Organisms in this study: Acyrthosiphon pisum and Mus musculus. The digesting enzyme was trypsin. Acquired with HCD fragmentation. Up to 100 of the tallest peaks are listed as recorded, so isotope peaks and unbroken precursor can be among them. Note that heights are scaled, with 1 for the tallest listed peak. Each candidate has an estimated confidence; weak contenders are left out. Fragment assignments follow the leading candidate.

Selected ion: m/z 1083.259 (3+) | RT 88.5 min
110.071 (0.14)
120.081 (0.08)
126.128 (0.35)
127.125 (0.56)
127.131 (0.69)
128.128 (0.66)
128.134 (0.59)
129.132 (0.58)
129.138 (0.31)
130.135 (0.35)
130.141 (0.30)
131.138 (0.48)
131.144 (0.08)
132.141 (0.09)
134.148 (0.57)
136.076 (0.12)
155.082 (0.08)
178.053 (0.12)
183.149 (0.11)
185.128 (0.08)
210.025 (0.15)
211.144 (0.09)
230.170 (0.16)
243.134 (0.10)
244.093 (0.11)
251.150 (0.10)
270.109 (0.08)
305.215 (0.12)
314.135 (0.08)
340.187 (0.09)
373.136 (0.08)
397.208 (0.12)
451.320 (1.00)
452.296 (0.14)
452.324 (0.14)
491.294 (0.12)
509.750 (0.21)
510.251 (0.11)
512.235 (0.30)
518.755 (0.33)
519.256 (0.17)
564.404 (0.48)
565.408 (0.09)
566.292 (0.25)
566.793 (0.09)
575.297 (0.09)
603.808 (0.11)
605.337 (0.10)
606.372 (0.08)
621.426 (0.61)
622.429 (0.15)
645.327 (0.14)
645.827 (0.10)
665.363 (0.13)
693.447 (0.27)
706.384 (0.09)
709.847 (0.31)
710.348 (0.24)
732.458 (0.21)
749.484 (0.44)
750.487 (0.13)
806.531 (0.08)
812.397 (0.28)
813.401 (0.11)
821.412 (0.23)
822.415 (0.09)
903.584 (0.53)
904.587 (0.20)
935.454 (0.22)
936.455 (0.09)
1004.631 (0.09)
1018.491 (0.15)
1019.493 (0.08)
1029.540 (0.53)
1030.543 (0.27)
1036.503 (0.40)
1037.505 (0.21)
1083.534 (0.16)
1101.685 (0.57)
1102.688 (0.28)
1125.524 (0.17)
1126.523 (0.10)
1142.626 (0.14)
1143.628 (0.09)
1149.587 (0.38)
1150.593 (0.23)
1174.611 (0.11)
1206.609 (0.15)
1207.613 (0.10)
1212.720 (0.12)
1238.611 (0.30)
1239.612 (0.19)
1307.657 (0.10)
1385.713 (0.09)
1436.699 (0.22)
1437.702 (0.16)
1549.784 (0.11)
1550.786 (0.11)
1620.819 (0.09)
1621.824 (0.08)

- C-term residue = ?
  K, that is, lysine.

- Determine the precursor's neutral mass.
  3246.755 Da, which is the difference m/z − 1.00728 multiplied by 3.

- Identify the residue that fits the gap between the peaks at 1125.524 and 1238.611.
  The spacing comes out at 113.087. That corresponds to leucine or isoleucine (L/I), residue mass 113.084.

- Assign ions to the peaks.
  y1 +K(+304.21) at 451.320, y2 +L at 564.404, y3 +E at 693.447, y4 +L at 806.531, y5 +P at 903.584, y5²⁺ at 452.296, y6 +T at 1004.631, y7 +P at 1101.685, b2 +IH at 251.150, b5 +ISD at 566.292, b6 +V at 665.363, b7 +M(+15.99) at 812.397, b10 +PTD at 1125.524, b11 +L at 1238.611, y8-NH3 at 1212.720, y8-H2O²⁺ at 606.372, b11-CH4SO at 1174.611, internal-PTD at 314.135, internal-PLE at 340.187, internal-PGLE at 397.208, internal-PGLED at 512.235, imm H at 110.071, whole tag at 305.215, reporter at 126.128, reporter at 127.125, reporter at 127.131, reporter at 128.128, reporter at 128.134, reporter at 129.132, reporter at 129.138, reporter at 130.135, reporter at 130.141, reporter at 131.138, reporter at 131.144, reporter at 132.141, reporter at 134.148, y1 13C at 452.324, y2 13C at 565.408, b7 13C at 813.401, y5 13C at 904.587, y7 13C at 1102.688, b10 13C at 1126.523, b11 13C at 1239.612

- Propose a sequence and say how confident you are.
  IHISDVM(+15.99)PTDLPGLEDLGVQPTPLELK(+304.21) - 0.99

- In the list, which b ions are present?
  b2, b5, b6, b7, b10 and b11.